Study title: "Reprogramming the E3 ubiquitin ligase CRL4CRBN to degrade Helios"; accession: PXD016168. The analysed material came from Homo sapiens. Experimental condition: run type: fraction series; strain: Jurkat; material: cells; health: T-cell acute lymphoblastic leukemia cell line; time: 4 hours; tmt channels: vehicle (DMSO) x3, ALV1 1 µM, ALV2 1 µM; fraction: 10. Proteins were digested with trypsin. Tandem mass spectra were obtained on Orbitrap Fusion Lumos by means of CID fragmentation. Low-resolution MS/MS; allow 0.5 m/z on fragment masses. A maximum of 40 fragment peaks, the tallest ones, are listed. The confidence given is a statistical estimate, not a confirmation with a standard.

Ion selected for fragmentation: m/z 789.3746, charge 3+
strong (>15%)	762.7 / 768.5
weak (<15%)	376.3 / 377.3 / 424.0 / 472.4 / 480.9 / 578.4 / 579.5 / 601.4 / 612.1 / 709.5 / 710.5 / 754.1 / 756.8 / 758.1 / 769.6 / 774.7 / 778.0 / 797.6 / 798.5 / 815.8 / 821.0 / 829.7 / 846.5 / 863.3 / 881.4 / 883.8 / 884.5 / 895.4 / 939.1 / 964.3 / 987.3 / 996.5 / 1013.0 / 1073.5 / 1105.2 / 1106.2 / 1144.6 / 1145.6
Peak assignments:
376.3 → y1 +K(+229.16)
578.4 → y3 +SD
709.5 → y4 +M
846.5 → y5 +H
424.0 → y5(2+)
480.9 → y6(2+) +N
472.4 → b2 +(+229.16)-IE
601.4 → b3 +E
797.6 → b5 +PV
1144.6 → b8 +SME
829.7 → b12(2+)
377.3 → y1+i
579.5 → y3+i
710.5 → y4+i
798.5 → b5+i
1145.6 → b8+i
First choice: (+229.16)-IEEPVSMEM(+15.99)DNHMSDK(+229.16)
Estimated confidence: 90%
Also possible: (+229.16)-IEEPVSM(+15.99)EMDNHMSDK(+229.16) (confidence 5%)
Precursor mass error: +0.6 ppm; Cleavages seen: 9 of 15; Protein: Integrator complex subunit 3 (INTS3, Q68E01); Protein positions: 509-524